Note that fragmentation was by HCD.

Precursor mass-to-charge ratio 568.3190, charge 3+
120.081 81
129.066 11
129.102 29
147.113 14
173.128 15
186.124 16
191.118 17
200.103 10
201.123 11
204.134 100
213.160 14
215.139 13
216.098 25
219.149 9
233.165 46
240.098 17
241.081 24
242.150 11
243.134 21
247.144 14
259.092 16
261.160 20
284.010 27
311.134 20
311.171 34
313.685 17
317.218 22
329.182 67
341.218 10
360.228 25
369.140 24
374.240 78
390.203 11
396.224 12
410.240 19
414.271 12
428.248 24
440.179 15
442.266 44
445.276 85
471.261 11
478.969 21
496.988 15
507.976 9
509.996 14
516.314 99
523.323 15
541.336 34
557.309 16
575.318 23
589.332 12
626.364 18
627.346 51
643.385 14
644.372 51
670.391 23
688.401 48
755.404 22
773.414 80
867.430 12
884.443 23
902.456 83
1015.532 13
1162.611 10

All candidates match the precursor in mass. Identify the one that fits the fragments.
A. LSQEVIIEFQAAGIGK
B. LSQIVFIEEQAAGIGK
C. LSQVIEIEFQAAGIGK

Option B, LSQIVFIEEQAAGIGK. Matching b and y ions: 10 for A, 16 for B and 13 for C.

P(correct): 99%
Identified fragments:
y2	204.134
y6	516.314
y5	445.276
y9	902.456
F immonium	120.081
y8	773.414
y4	374.240
b3	329.182
y7	644.372
y7-NH3	627.346
b6	688.401
internal FI-CO	233.165
b4	442.266
b3-H2O	311.171
b5	541.336
y1-H2O	129.102
internal IVF	360.228
internal SQ	216.098
internal EE-H2O	241.081
y5-NH3	428.248
b6-H2O	670.391
y9-H2O	884.443
y3	317.218
y8-H2O	755.404
internal IE	243.134
internal FI	261.160
internal EE	259.092
y2-H2O	186.124
a2	173.128
b5-H2O	523.323
internal IV	213.160
y1	147.113
internal VF	247.144
y10	1015.532
internal IE-CO	215.139
a4	414.271
internal QI	242.150
internal AG	129.066
b2	201.123
internal FIE	390.203
internal QA	200.103
internal QIV	341.218
y11	1162.611
internal VF-CO	219.149